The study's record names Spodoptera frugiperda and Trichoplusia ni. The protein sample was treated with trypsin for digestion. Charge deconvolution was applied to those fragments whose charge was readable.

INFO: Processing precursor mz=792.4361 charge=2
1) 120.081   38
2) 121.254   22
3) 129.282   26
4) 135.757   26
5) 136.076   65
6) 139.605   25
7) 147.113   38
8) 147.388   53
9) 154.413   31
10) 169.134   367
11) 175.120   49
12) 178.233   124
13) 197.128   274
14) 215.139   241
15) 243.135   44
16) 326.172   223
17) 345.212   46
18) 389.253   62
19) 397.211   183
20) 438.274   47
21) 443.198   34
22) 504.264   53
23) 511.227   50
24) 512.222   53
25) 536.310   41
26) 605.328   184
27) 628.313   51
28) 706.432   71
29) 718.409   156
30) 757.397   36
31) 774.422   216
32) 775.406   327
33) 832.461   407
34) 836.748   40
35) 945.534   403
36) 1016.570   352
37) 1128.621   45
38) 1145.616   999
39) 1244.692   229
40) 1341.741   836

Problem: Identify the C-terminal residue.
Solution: R (arginine).

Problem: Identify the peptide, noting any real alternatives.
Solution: EIPVEALNLTDTLR
Certainty: 99%

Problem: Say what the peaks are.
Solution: 1145.616 (y(10)) | 1341.741 (y(12)) | 832.461 (y(7)) | 945.534 (y(8)) | 169.134 (internal-PV-28) | 1016.570 (y(9)) | 197.128 (internal-PV) | 215.139 (a(2)) | 1244.692 (y(11)) | 326.172 (internal-PVE) | 605.328 (y(5)) | 397.211 (internal-PVEA) | 718.409 (y(6)) | 389.253 (y(3)) | 175.120 (y(1)) | 243.135 (b(2))

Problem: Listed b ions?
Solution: b2.

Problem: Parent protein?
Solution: Leucine-rich repeat-containing protein 57-like (LOC113492586, A0A7E5VC68, Trichoplusia ni), residues 28 to 41.